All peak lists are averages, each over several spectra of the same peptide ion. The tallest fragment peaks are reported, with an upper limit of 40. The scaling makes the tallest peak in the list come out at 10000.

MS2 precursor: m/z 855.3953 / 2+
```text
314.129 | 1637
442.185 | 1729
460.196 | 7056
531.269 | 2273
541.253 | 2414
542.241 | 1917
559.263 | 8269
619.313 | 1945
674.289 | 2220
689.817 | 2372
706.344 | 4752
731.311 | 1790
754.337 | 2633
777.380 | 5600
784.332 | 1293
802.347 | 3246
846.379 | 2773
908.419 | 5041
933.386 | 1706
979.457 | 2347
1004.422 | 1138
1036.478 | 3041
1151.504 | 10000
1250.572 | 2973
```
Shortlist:
* TTEQVN(+0.98)GAMASC(+57.02)QALK [confident]
Modifications: deamidation on N6 and carbamidomethylation on C12
Chemical formula: C68H116N20O27S2
Monoisotopic mass: 1708.7760 Da
Ion assignments: y11 (1151.504); b5 (559.263); b4 (460.196); y7 (777.380); y8 (908.419); y6 (706.344); b8 (802.347); y10 (1036.478); y12 (1250.572); precursor-H2O++ (846.379); y14++ (754.337); b5-H2O (541.253); y13++ (689.817); y9 (979.457); a5 (531.269); b6 (674.289); y5 (619.313); b5-NH3 (542.241); b7 (731.311); b4-H2O (442.185); b9 (933.386); b3-H2O (314.129); b8-H2O (784.332); b10 (1004.422)

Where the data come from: The material is from Zea mays. Fragmentation: CID.